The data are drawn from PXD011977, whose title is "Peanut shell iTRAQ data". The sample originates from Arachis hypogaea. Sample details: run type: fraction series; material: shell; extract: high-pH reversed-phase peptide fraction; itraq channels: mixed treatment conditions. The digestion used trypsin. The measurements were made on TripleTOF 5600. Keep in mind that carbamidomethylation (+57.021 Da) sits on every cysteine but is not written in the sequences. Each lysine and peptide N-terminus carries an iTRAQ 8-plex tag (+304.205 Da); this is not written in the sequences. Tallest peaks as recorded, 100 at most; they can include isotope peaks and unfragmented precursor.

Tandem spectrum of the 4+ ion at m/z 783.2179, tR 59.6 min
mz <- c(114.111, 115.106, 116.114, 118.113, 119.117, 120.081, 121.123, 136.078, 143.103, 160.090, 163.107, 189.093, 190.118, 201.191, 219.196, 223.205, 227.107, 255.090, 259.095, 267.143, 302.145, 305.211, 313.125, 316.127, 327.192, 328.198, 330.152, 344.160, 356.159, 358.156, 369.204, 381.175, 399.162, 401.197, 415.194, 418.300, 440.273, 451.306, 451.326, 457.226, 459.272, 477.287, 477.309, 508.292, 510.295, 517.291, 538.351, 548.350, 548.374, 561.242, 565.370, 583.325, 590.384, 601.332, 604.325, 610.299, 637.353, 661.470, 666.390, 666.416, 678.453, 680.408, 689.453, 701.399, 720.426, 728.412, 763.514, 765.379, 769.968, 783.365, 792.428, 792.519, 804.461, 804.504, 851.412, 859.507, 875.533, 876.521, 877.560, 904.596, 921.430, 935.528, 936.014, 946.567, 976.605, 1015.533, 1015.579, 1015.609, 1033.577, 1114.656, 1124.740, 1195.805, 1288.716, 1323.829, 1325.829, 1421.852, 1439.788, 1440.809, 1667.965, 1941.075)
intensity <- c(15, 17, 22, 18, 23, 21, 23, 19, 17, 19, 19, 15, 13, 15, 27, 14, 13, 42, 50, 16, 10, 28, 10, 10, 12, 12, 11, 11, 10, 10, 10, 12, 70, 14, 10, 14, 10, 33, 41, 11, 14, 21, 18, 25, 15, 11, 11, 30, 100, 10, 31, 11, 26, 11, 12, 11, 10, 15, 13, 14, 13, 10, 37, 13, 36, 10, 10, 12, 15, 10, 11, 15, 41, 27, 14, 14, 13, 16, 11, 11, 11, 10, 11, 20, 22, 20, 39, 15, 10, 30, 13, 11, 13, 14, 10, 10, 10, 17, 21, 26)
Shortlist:
#1 QRPLLIVAEDVESDALATLILNK, 90%
Molecular formula: C126[13C]14H241N35[15N]2O42
Theoretical neutral mass: 3128.8270 Da
Error: +4.9 ppm
Intensity explained: 18%
Bond coverage: 11 of 22
Residues whose order the peaks leave open: Q1-V7, E9-D10, S13-D14, L16-T18
Labelled peaks:
114.111 reporter ion
115.106 reporter ion
116.114 reporter ion
118.113 reporter ion
119.117 reporter ion
451.326 y1
565.370 y2
678.453 y3
720.426 b10++
769.968 b11++
904.596 y5
935.528 b14++
1124.740 b7
1195.805 b8
1421.852 b10-H2O
1667.965 b12
1941.075 b15